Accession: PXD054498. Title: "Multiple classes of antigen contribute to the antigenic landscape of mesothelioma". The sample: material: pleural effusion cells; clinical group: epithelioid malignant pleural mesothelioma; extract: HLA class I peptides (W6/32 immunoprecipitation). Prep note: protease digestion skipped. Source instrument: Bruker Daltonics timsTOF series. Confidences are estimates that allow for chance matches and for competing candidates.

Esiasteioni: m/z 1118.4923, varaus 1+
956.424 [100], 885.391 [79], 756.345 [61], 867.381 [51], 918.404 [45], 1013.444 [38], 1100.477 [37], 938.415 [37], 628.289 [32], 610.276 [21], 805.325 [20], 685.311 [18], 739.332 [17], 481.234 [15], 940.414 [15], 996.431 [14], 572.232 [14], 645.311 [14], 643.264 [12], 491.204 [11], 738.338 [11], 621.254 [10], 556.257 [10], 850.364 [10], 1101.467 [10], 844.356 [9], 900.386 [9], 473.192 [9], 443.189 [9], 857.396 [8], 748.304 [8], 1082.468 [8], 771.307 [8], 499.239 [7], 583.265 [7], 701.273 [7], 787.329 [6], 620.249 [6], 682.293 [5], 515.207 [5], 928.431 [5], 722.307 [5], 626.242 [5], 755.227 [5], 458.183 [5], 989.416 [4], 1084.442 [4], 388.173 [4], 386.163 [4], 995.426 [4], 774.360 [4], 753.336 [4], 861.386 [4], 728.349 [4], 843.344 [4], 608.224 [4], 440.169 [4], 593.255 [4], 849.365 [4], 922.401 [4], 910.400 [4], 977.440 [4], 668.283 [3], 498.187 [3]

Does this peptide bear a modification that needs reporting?
No, nothing to report.

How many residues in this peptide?
Length: 11 residues.

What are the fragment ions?
- y5, 491.204
- y6 +E, 620.249
- y7 +Q, 748.304
- y8 +G, 805.325
- y9 +L, 918.404
- b6, 628.289
- b7 +Q, 756.345
- b8 +E, 885.391
- b9 +A, 956.424
- b10 +G, 1013.444
- y5-H2O, 473.192
- y9-H2O, 900.386
- b5-H2O, 481.234
- b6-H2O, 610.276
- b7-H2O, 738.338
- b8-H2O, 867.381
- b9-H2O, 938.415
- b10-H2O, 995.426
- b10-NH3, 996.431
- a7, 728.349
- a8, 857.396
- a9, 928.431
- p-H2O, 1100.477
- p-NH3, 1101.467
- internal QEQ, 386.163
- internal GQEQ, 443.189
- internal EQEA, 458.183
- internal QEQE, 515.207

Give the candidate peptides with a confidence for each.
EALGQEQEAGS
ID confidence: 99%

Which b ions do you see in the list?
b6, b7, b8, b9 and b10.

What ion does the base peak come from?
m/z 956.424 represents b9, namely the first 9 residues (EALGQEQEA), charge 1+.

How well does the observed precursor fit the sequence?
Using the theoretical m/z of 1118.4960, one obtains an error of -3.3 ppm.